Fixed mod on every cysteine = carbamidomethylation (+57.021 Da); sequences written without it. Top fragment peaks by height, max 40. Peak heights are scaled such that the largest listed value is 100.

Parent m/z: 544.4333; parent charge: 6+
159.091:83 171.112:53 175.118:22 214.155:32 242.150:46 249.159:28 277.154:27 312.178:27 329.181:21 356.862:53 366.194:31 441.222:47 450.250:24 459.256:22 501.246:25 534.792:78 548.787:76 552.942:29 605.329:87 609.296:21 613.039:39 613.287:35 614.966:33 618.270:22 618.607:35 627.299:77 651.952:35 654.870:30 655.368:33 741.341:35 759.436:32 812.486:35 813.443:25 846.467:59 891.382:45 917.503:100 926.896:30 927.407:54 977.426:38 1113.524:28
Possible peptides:
1) IQVHPTHPWLVTADDSDHVSVWNWEHR (firm)
Mods: none
Chemical formula: C148H209N43O42
Calculated mass: 3260.5540 Da
Backbone bonds with an ion: 13 of 26
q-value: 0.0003
Neutral mass: 3260.556 Da
Assignments: 159.091 (imm(W)) | 175.118 (y1) | 214.155 (a2) | 242.150 (b2) | 312.178 (y2) | 366.194 (b9(3+)) | 441.222 (y3) | 548.787 (b9(2+)) | 605.329 (b10(2+)) | 618.270 (y15(3+)) | 618.607 (y15(3+) M+1) | 627.299 (y4) | 651.952 (y16(3+)) | 654.870 (b11(2+)) | 655.368 (b11(2+) M+1) | 741.341 (y5) | 813.443 (b7) | 891.382 (y14(2+)) | 926.896 (y15(2+)) | 977.426 (y16(2+)) | 1113.524 (y8)

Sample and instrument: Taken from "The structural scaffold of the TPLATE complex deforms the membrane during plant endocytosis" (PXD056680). The sample derives from Arabidopsis thaliana. The enzyme used for digestion was trypsin.